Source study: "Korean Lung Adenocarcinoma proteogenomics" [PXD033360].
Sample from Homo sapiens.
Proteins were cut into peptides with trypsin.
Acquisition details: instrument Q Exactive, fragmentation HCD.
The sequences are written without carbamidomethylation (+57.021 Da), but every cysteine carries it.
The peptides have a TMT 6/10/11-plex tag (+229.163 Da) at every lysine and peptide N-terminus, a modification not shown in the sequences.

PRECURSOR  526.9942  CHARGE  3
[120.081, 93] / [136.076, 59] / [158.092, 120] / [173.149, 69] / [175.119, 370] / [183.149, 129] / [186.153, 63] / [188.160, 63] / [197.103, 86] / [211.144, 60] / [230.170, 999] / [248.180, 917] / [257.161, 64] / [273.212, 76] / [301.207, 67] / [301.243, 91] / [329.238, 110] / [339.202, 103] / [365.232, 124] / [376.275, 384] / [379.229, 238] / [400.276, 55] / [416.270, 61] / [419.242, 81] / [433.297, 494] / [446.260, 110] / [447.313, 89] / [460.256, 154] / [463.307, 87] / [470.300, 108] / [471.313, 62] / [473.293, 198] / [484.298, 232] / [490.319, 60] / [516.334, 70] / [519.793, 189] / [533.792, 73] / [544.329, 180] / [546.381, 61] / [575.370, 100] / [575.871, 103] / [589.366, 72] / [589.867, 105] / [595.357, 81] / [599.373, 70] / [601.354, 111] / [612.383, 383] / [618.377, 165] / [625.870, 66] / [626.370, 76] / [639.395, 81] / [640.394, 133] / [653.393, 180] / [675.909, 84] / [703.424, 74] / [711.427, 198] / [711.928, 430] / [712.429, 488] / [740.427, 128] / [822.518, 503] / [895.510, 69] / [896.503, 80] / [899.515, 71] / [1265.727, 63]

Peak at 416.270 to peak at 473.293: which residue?
The gap amounts to 57.023; the matching residue is glycine (G) at residue mass 57.021.

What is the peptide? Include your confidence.
VSGAGRPLPLQVR 99%

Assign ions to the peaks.
158.092 y1-NH3+, 175.119 y1+, 230.170 tag ion, 257.161 y2-NH3+, 301.243 a1+, 329.238 b1+, 339.202 internal-PLQ, 379.229 b6++, 416.270 b2+, 419.242 b7-NH3++, 473.293 b3+, 484.298 b8++, 516.334 a4+, 544.329 b4+, 589.366 b10++, 589.867 b10++ isotope, 595.357 y5-NH3+, 601.354 b5+, 612.383 y5+, 625.870 y12++, 626.370 y12++ isotope, 653.393 b11++, 740.427 b6-NH3+, 822.518 y7+

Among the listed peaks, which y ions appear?
y1, y5, y7 and y12.

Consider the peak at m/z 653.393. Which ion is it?
Identity of m/z 653.393: b11++ - the first 11 residues (VSGAGRPLPLQ), charge 2+.

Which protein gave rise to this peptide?
Cadherin EGF LAG seven-pass G-type receptor 1 (CELSR1, Q9NYQ6), residues 79 to 91.